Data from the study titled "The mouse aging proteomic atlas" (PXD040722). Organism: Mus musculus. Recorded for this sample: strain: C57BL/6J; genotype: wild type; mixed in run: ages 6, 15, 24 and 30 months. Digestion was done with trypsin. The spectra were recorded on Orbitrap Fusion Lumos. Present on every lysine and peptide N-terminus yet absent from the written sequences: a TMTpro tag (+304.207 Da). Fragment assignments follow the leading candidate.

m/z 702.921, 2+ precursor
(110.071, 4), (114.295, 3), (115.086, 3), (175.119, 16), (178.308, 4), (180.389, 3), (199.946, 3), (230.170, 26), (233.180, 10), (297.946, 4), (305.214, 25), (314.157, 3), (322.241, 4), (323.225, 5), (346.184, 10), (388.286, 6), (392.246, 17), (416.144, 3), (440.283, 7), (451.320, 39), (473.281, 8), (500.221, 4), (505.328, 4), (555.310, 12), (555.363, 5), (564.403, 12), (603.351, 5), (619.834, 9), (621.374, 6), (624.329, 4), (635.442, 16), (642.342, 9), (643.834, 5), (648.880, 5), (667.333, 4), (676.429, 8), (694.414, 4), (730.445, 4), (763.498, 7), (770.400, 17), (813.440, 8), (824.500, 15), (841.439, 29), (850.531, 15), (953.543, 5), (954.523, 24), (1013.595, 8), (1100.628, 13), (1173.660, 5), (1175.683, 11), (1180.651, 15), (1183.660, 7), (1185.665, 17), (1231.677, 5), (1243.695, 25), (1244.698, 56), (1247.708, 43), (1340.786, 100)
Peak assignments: 451.320 is y1 +K; 564.403 is y2 +L; 635.442 is y3 +A; 763.498 is y4 +Q; 850.531 is y5 +S; 1013.595 is y6 +Y; 392.246 is b1 +S; 555.310 is b2 +Y; 642.342 is b3 +S; 770.400 is b4 +Q; 841.439 is b5 +A; 954.523 is b6 +L; 624.329 is b3-H2O; 813.440 is a5; 694.414 is p-NH3++; 305.214 is cleaved tag
Suggested sequence: SYSQALK, probability 99%
Elemental formula: C51[13C]14H107N11[15N]4O18 | Monoisotopic mass: 1403.8270 Da | Cleavages seen: 6 of 6 | Protein match: Protein unc-45 homolog B (Unc45b, Q8CGY6) | Residues: 28-34 | Organism: Mus musculus | Observed mass: 1403.827 Da | Order not shown by the fragments: none